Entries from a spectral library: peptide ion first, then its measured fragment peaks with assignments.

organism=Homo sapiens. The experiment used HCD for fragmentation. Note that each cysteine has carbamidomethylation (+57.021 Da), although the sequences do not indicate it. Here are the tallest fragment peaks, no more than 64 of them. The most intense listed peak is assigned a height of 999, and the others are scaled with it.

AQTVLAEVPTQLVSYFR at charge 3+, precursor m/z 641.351
101.072:232 (imm(Q))
102.056:151 (imm(E))
120.081:570 (imm(F))
129.103:195
130.066:281
133.086:134
136.076:273 (imm(Y))
147.113:242
157.134:148 (int LA-CO)
159.092:608
171.113:229 (int PT-CO)
173.129:180 (int TV-CO)
175.119:581 (y1)
179.049:248
181.098:188 (int PT-H2O)
183.077:307 (b2-NH3)
185.129:181 (int LA)
185.165:168
187.145:174
197.129:156 (int VP)
199.108:200 (int PT)
200.103:500 (b2)
201.088:207 (int AE)
201.124:328 (int TV)
215.140:156
221.893:432
261.124:427
283.140:340 (b3-H2O)
289.119:443
296.167:166
301.151:164 (b3)
309.156:243 (int PTQ-H2O)
314.171:252 (int LAE)
327.167:362 (int PTQ)
349.115:171
367.127:163
382.208:247 (b4-H2O)
391.251:143
413.241:153 (int VLAE)
440.251:169 (int PTQL)
480.210:159
485.251:203 (y3)
494.274:140
496.279:163 (b5-NH3)
528.789:340
529.346:134
555.352:140
555.802:342 (y9^2+)
572.284:891 (y4)
591.326:358
627.384:163
660.387:350
671.353:931 (y5)
695.375:137 (b7-H2O)
773.470:364
781.494:706
784.438:641 (y6)
882.543:276
886.557:135
895.467:137 (y7-NH3)
912.496:294 (y7)
1013.545:324 (y8)
1092.588:249 (y9-H2O)
1110.595:999 (y9)
Chance of being right: 0.99